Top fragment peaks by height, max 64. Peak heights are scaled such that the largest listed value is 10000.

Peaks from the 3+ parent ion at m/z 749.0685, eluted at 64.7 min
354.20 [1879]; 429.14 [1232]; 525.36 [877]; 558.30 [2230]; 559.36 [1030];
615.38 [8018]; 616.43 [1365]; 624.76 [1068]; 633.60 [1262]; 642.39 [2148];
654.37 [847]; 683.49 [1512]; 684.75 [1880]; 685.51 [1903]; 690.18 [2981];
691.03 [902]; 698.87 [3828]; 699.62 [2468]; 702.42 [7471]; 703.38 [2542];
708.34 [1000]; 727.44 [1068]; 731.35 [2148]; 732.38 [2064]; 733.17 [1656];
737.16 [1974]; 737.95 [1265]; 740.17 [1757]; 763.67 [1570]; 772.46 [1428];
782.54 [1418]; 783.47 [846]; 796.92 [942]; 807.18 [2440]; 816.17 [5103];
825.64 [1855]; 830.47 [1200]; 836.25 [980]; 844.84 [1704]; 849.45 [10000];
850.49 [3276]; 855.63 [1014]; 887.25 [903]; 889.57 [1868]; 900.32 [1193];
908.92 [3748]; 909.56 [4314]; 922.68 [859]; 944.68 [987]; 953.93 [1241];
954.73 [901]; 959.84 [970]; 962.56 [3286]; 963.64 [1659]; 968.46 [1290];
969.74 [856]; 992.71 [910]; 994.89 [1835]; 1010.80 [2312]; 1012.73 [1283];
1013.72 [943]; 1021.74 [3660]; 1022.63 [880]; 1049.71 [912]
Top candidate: SGLGNPQKPIGSFLFSGPTGVGK [near certain]
Modifications: none
Theoretical neutral mass: 2244.1903 Da
Precursor mass error: -2.9 ppm
Backbone bonds with an ion: 10 of 22
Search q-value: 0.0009
Peak labels:
429.14  b5
525.36  b11^2
558.30  y6
559.36  y6+i
615.38  y7
616.43  y7+i
642.39  b13^2
654.37  b7
698.87  b14^2
702.42  y8
703.38  y8+i
772.46  b15^2
782.54  b8
783.47  b8+i
816.17  b16^2
849.45  y9
850.49  y9+i
908.92  y18^2
962.56  y10
963.64  y10+i
1021.74  b21^2

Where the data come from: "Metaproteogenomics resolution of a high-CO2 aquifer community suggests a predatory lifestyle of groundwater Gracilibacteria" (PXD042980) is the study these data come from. Filter protein extraction (SDS, sonication, TCA precipitation), SDS-PAGE with ten gel slices per lane, in-gel trypsin digestion; C18 nanoLC (82 min gradient) on LTQ Orbitrap Elite, CID top 20 DDA. Sample conditions: organism: groundwater microbial community; material: filtered groundwater biomass; setting: high-CO2 cold-water geyser groundwater; extract: SDS protein extract, in-gel tryptic digest. enzyme=trypsin. Instrument: LTQ Orbitrap Elite, CID. MS2 resolution: low (0.5 m/z tolerance).